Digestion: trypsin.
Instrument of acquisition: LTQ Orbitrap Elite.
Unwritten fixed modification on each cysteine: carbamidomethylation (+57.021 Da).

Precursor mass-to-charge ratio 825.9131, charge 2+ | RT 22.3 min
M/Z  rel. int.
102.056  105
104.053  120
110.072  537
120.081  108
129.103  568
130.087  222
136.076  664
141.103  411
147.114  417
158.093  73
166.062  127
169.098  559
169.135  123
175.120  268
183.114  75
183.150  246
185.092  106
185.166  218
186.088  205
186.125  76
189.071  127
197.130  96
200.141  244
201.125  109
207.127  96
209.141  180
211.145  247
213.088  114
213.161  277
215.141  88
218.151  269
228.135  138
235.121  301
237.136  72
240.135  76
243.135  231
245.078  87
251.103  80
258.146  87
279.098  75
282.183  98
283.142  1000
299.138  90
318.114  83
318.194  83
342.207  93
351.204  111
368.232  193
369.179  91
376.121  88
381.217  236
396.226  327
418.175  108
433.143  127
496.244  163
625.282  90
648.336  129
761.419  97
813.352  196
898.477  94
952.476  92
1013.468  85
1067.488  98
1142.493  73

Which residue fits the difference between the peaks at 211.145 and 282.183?
The distance between the peaks is 71.038, which fits the residue mass of alanine (A), 71.037.

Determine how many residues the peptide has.
Residue count: 15.

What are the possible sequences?
IPANIETVGMEDYAK
Match probability: 99%
Other possibilities: nothing close

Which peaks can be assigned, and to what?
102.056 -> immonium E, 104.053 -> immonium M, 129.103 -> y1-H2O, 130.087 -> y1-NH3, 136.076 -> immonium Y, 147.114 -> y1, 183.150 -> a2, 200.141 -> y2-H2O, 201.125 -> y2-NH3, 211.145 -> b2, 218.151 -> y2, 240.135 -> internal-TVG-H2O, 258.146 -> internal-TVG, 282.183 -> b3, 283.142 -> internal-PAN, 318.114 -> internal-GME, 368.232 -> a4, 376.121 -> internal-MED, 381.217 -> y3, 396.226 -> b4, 433.143 -> internal-GMED, 496.244 -> y4, 625.282 -> y5, 813.352 -> y7, 1013.468 -> y9

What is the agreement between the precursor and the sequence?
Error in ppm: +8.8 (calculated m/z 825.9058).